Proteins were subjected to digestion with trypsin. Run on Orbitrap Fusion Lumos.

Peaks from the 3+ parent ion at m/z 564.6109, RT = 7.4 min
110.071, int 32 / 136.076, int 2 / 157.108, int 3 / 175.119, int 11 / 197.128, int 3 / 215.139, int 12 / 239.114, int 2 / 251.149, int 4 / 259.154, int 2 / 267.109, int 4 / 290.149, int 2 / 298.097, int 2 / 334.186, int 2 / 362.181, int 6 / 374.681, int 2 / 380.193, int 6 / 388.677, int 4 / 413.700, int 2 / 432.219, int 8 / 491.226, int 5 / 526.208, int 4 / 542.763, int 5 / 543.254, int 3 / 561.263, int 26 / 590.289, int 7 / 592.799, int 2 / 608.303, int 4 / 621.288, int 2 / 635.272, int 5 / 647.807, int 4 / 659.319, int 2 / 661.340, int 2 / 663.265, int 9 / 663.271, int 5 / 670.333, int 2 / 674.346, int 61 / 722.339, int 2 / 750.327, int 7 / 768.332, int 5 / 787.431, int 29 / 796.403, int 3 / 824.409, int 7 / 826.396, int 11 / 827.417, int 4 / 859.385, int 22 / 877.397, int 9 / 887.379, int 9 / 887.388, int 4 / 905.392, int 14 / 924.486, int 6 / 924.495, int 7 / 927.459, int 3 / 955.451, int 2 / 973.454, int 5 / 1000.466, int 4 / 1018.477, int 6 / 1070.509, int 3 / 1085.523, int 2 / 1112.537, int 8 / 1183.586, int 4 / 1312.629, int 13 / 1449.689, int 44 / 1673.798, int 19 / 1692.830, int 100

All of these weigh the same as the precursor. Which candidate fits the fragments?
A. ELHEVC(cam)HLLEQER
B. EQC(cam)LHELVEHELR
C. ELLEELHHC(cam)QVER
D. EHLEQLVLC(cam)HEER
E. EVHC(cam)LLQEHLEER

Answer: A
Count of matched b and y ions: 15 for A, 1 for B, 2 for C, 5 for D and 2 for E.

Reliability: 99%
Fragment annotation:
mz,ion
674.346,y5
1449.689,y11
110.071,imm. H
787.431,y6
561.263,y4
905.392,b7
1312.629,y10
215.139,a2
175.119,y1
877.397,a7
887.379,b7-H2O
432.219,y3
590.289,b5-H2O
750.327,b6-H2O
380.193,b3
924.486,y7
362.181,b3-H2O
1018.477,b8
542.763,y8^2+
491.226,b4-H2O
768.332,b6
1183.586,y9
608.303,b5
267.109,internal HE
526.208,internal HEVC(cam)
1000.466,b8-H2O
647.807,y10-H2O^2+
251.149,internal LH
543.254,y4-H2O
157.108,y1-H2O
298.097,internal C(cam)H
239.114,internal HE-CO